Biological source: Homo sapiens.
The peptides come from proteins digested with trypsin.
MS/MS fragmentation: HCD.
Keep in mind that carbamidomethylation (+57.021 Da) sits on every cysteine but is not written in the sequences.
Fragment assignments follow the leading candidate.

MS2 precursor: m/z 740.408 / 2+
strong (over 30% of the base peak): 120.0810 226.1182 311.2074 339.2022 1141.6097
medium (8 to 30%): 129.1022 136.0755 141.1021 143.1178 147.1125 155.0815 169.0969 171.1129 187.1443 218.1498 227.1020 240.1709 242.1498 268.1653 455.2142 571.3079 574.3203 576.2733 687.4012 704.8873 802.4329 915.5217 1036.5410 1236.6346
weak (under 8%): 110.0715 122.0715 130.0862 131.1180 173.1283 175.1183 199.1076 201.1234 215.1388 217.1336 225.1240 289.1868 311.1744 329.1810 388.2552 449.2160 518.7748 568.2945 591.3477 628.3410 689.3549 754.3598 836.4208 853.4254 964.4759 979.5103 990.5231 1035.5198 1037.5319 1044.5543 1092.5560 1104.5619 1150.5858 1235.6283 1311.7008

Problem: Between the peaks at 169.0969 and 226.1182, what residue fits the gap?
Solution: The gap amounts to 57.0213; the matching residue is glycine (G) at residue mass 57.0215.

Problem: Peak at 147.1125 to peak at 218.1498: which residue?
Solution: A residue mass of 71.0371, that of alanine (A), matches the observed gap of 71.0373.

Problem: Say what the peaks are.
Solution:
ion	m/z
y1 +K	147.1125
y2 +A	218.1498
y3 +A	289.1868
y4 +V	388.2552
y6 +GE	574.3203
y7 +I	687.4012
y8 +D	802.4329
y9 +L	915.5217
y10 +E	1044.5543
y11 +P	1141.6097
y11 2+	571.3079
y14 2+ +PGL	704.8873
b2 +AP	169.0969
b3 +G	226.1182
b4 +L	339.2022
b11	1092.5560
y1-H2O	129.1022
y1-NH3	130.0862
y2-NH3	201.1234
a2	141.1021
a4	311.2074
GL-CO internal	143.1178
PG internal	155.0815
GL internal	171.1129
PE-CO internal	199.1076
PE internal	227.1020
VAA internal	242.1498
PGL internal	268.1653
PELD internal	455.2142
PELDI internal	568.2945

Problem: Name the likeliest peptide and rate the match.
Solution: APGLPELDIGEVAAK
Estimated confidence: 0.99

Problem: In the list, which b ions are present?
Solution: b2, b3, b4 and b11.

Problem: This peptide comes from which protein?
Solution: Membrane-associated phosphatidylinositol transfer protein 2 (PITPNM2, Q9BZ72), residues 900 to 914.